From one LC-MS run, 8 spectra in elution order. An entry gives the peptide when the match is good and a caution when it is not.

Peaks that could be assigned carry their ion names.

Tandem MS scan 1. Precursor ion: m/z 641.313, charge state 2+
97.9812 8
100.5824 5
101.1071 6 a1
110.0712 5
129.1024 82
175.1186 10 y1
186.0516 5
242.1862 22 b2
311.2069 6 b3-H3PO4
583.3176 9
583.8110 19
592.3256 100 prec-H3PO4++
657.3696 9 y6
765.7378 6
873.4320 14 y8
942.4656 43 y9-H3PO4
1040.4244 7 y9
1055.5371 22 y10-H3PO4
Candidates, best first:
  KIS[+79.9663]SETGNLPR [95%]

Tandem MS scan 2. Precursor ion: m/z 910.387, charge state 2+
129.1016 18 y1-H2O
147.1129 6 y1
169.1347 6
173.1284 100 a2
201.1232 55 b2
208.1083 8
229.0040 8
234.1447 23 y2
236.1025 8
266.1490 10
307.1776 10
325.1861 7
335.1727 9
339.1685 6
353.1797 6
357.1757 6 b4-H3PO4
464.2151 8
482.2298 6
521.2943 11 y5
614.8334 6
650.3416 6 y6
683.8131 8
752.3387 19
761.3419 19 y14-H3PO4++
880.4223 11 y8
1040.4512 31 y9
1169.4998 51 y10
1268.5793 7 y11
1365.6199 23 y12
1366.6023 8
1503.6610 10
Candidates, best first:
  TVSS[+79.9663]PVEC[+57.0215]TEESSLSK [85%]
  TVS[+79.9663]SPVEC[+57.0215]TEESSLSK [15%]
The site of the modification is ambiguous.

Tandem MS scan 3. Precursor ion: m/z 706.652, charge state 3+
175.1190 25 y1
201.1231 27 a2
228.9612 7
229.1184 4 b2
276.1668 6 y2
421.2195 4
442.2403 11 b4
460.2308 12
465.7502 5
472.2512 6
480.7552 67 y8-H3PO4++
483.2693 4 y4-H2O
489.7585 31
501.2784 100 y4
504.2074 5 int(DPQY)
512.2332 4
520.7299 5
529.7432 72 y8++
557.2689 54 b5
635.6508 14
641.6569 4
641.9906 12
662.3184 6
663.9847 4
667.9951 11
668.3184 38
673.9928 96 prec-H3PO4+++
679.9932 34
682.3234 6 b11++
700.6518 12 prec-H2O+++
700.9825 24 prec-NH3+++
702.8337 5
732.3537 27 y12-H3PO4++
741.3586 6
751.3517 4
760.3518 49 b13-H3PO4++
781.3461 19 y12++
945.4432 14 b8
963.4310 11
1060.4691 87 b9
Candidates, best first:
  DIGRDPQYDFRSS[+79.9663]PQTR [95%]
  DIGRDPQYDFRS[+79.9663]SPQTR [5%]
The site of the modification is ambiguous.

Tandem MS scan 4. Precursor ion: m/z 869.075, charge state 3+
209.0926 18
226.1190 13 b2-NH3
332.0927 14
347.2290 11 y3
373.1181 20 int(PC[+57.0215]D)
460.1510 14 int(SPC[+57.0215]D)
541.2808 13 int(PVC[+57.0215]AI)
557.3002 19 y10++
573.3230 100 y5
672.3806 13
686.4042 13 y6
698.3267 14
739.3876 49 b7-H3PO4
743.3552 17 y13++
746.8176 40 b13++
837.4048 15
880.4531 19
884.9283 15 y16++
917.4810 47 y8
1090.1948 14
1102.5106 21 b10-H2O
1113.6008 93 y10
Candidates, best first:
  NKGEART[+79.9663]PVSPC[+57.0215]DPVC[+57.0215]AIPESIK [70%]
  NKGEARTPVS[+79.9663]PC[+57.0215]DPVC[+57.0215]AIPESIK [20%]
The site of the modification is ambiguous.

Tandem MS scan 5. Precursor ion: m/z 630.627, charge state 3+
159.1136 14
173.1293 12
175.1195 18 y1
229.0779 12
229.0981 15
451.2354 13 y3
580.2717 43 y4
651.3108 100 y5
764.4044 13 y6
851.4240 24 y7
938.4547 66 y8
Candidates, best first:
  LNKS[+79.9663]GEGSVSSLAEFER [50%]
  LNKSGEGS[+79.9663]VSSLAEFER [35%]
The site of the modification is ambiguous.

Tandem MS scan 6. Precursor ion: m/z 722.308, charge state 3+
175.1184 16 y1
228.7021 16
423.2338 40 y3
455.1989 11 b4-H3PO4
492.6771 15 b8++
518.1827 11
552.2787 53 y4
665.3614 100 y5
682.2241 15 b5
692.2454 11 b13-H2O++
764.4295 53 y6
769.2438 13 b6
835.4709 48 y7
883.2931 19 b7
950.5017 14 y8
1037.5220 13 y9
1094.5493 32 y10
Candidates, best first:
  RDS[+79.9663]NESNTSGSDAVLEFTR [98%]

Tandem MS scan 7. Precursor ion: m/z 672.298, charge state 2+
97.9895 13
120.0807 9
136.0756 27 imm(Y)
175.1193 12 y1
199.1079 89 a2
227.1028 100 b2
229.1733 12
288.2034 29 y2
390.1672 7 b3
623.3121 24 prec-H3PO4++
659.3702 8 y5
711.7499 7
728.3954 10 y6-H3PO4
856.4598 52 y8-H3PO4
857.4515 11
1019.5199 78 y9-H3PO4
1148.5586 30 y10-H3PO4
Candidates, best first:
  PEYGAS[+79.9663]LEELR [99%]

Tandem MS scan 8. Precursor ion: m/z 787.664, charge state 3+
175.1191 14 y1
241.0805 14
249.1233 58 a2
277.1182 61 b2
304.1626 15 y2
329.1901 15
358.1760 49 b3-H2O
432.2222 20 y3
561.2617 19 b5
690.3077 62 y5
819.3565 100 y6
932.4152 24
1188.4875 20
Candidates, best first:
  EFVANLGDETAS[+79.9663]DIEEEQER [65%]
  EFVANLGDET[+79.9663]ASDIEEEQER [25%]
The site of the modification is ambiguous.

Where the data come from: The material is from Caenorhabditis elegans. The study asks how C. elegans encodes a learned salt concentration, and seeks neuronal targets of the kinase PKC-1. Neuron-specific proteins were biotinylated by pan-neuronal TurboID and enriched with streptavidin. Total and phosphopeptide profiles were then compared between pkc-1 loss-of-function mutants and worms expressing gain-of-function pkc-1 pan-neuronally, in triplicate. Young adult worms sonicated in PTS buffer; biotinylated proteins enriched on streptavidin agarose; reduced, alkylated, trypsin digested, detergent removed, C18 desalted. Sample details: material: whole animals, neuronal proteins labelled by TurboID; genotype: pan-neuronal pkc-1(A160E) gain of function; pan-neuronal TurboID; time: young adult; extract: streptavidin-enriched proteins, phosphopeptides. Digestion protease: trypsin. Acquired on Q Exactive HF with HCD.